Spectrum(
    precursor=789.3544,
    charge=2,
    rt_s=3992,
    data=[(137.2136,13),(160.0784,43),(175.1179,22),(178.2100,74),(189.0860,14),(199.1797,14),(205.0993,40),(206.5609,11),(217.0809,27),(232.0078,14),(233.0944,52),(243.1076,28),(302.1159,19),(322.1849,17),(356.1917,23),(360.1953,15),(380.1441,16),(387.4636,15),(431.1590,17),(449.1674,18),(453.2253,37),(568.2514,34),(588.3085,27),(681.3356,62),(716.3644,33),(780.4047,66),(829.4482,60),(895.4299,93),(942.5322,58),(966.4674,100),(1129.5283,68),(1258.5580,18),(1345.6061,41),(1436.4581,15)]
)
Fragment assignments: y1 at 175.1179; TS internal at 189.0860; a2 at 205.0993; SE internal at 217.0809; b2 at 233.0944; b3-H2O at 302.1159; y2 at 322.1849; SEY internal at 380.1441; b4-H2O at 431.1590; b4 at 449.1674; y3 at 453.2253; y4 at 568.2514; y5 at 681.3356; y6 at 780.4047; y7 at 895.4299; y8 at 966.4674; y9 at 1129.5283; y11 at 1345.6061
Rank 1: MTSEYADVLDMFR (99%)
Mods: none
Calculated monoisotopic mass: 1576.6902 Da
Mass error: +2.6 ppm
Intensity explained: 62%
Cleavages seen: 10 of 12
Species: Mycolicibacterium smegmatis
Precursor neutral mass: 1576.694 Da
Probably mixed in: NQILNLTTDNANILLQIDNAR, charge 3, m/z 789.76; its peaks: b2 at 243.1076; b3 at 356.1917; y3 at 360.1953; y5 at 588.3085; y6 at 716.3644; y7 at 829.4482; y8 at 942.5322

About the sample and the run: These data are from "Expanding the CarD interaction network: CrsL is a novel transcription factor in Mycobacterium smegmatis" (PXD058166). Organism: Mycolicibacterium smegmatis. Conditions of this sample: material: cells; genotype: CarD-FLAG; treatment: anhydrotetracycline induction; dose: 1 ng/mL anhydrotetracycline; time: exponential phase (6 h); medium: Middlebrook 7H9 with 0.2% glycerol and 0.05% Tween 80; extract: anti-FLAG immunoprecipitation eluate. Proteins were proteolysed with trypsin. The mass spectrometer used was Orbitrap Fusion Lumos, with HCD as the fragmentation method.